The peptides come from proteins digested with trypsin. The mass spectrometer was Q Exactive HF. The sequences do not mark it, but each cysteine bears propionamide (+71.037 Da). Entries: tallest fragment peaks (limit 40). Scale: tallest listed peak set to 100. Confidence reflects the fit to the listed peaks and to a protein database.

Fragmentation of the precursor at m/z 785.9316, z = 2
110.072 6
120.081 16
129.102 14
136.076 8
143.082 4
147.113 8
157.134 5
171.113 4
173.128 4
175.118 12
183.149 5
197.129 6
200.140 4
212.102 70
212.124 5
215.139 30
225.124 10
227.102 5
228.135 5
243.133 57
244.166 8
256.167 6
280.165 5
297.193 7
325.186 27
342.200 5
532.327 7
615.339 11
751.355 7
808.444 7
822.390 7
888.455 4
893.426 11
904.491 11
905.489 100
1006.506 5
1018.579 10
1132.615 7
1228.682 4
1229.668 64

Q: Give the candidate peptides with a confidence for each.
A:
* ELVPNIPFQ[Deamidated]MLLR: 0.95

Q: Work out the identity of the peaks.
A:
175.118  y1
532.327  y4
808.444  y6
905.489  y7
1018.579  y8
1132.615  y9
1229.668  y10
615.339  y10++
243.133  b2
342.200  b3
888.455  y7-NH3
225.124  b2-H2O
215.139  a2
197.129  internal VP
200.140  internal NI-CO
212.102  internal PN
228.135  internal NI
325.186  internal PNI
120.081  Imm-F

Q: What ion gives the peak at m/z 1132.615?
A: The peak at m/z 1132.615 is the ion y9, which here means the last 9 residues (NIPFQMLLR), charge 1+.

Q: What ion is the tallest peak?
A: That peak, m/z 905.489, is y7: the last 7 residues (PFQMLLR), charge 1+.